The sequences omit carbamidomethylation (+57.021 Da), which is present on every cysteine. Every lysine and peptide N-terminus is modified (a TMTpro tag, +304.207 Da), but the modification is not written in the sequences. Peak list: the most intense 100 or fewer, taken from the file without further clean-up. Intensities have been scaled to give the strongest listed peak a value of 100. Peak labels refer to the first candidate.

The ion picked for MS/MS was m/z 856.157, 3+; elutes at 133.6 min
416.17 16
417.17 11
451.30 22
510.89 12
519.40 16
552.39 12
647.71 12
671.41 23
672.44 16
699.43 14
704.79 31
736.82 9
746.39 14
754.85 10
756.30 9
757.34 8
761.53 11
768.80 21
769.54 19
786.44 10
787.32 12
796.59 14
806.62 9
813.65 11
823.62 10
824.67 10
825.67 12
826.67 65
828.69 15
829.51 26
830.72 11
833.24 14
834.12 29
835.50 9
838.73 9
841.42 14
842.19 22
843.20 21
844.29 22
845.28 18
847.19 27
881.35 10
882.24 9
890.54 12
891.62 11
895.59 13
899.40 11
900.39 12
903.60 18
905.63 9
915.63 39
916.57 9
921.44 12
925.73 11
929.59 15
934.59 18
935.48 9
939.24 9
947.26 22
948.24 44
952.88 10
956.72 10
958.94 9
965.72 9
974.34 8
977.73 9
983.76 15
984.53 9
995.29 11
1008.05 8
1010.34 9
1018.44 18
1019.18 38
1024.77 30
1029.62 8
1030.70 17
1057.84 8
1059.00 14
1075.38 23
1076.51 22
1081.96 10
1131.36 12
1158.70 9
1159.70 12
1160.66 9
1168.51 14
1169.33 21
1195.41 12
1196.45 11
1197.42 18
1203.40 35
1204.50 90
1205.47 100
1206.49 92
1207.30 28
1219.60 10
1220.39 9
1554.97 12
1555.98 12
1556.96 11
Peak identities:
y1 +K: 451.30
y2 +T: 552.39
y3 +F: 699.43
y5 +SE: 915.63
y6 +D: 1030.70
y7 +E: 1159.70
y8++ +K: 796.59
y10++ +TL: 903.60
y12++ +LE: 1024.77
b2 +VD: 519.40
b4 +LE: 761.53
b7++ +TLK: 704.79
b9++ +ED: 826.67
b11++ +SE: 934.59
b12++ +F: 1008.05
y5 isotope: 916.57
y7 isotope: 1160.66
Call: VDLETLKEDSEFTK
Probability correct: 0.99
Modified residues: only the fixed ones
Formula: C96[13C]21H191N19[15N]6O37
Calculated mass: 2565.4359 Da
Explained intensity: 19%
Bonds covered: 9 of 13
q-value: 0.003
Protein's organism: Homo sapiens
Neutral mass: 2565.449 Da
Order not fixed by the main ion series: V1-D2, L3-E4, T5-L6, S10-E11

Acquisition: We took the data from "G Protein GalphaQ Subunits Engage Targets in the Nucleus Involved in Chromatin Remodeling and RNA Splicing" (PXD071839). Organism(s): Homo sapiens. The sample: strain: HEK293A; material: cells; extract: streptavidin pulldown of biotinylated proteins; multiplexed conditions: Galphaq(Q209L)-TurboID, Galphaq(wild type)-TurboID, TurboID-CaaX control. Peptides were generated by digestion with trypsin. Instrument: Orbitrap Fusion; fragmentation: CID. MS2 resolution: low (0.5 m/z tolerance).